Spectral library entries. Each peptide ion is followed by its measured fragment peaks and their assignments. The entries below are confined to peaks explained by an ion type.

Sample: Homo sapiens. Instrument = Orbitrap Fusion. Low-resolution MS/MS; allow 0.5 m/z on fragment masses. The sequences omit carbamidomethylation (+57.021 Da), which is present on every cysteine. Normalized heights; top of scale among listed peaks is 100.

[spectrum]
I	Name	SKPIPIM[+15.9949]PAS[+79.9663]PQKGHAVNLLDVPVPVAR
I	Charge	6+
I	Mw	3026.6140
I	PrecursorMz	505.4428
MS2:
* 175.1 (8%) "y1"
* 216.1 (15%) "b2"
* 221.8 (23%) "y4^2"
* 229.1 (5%) "y2-NH3"
* 246.2 (6%) "y2"
* 345.3 (10%) "y3"
* 392.3 (9%) "b7^2"
* 409.2 (5%) "b4-NH3"
* 425.2 (6%) "y4-NH3"
* 426.3 (12%) "b4"
* 442.3 (100%) "y4"
* 443.3 (26%) "y4 M+1"
* 636.4 (9%) "b6"
* 637.4 (4%) "b6 M+1"
* 638.5 (16%) "y6"
* 639.4 (5%) "y6 M+1"
* 650.8 (8%) "b18^3"
* 764.7 (21%) "b21^3 or b14^2"
* 990.2 (6%) "y19-H3PO4^2"
Match probability: 99%